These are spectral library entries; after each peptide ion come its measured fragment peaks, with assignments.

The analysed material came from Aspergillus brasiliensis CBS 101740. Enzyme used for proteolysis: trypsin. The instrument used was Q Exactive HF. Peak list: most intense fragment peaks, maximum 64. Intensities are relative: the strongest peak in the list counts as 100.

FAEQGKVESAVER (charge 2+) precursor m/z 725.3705
> 974.515  100 y(9)
> 789.405  95 y(7)
> 191.117  61 a(2)
> 690.341  58 y(6)
> 219.113  46 b(2)
> 561.296  43 y(5)
> 121.621  40
> 1102.579  37 y(10)
> 175.119  32 y(1)
> 289.837  32
> 607.819  30
> 1373.178  29
> 491.891  29
> 299.062  28
> 107.999  27
> 107.737  27
> 274.270  24
> 416.618  23
Est. probability: 0.99

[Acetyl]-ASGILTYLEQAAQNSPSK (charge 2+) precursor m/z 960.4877
> 371.193  100 b(4)
> 258.109  71 b(3)
> 1335.652  46 y(12)
> 1059.506  46 y(10)
> 484.276  42 b(5)
> 331.198  34 y(3)
> 567.314  34 b(6)-H2O
> 1436.712  33 y(13)
> 731.369  32 y(7)
> 802.403  28 y(8)
> 343.198  25 a(4)
> 302.566  25
> 730.371  24 b(7)-H2O
> 240.097  23 b(3)-H2O
> 1172.589  22 y(11)
> 930.474  19 y(9)
> 136.076  19 imm(Y)
> 215.138  18 LT internal
> 791.442  16
> 660.340  16
> 532.271  16 y(5)
> 650.850  15
> 411.484  15
> 141.979  14
> 408.197  14
> 446.798  14
> 158.871  13
Est. probability: 0.99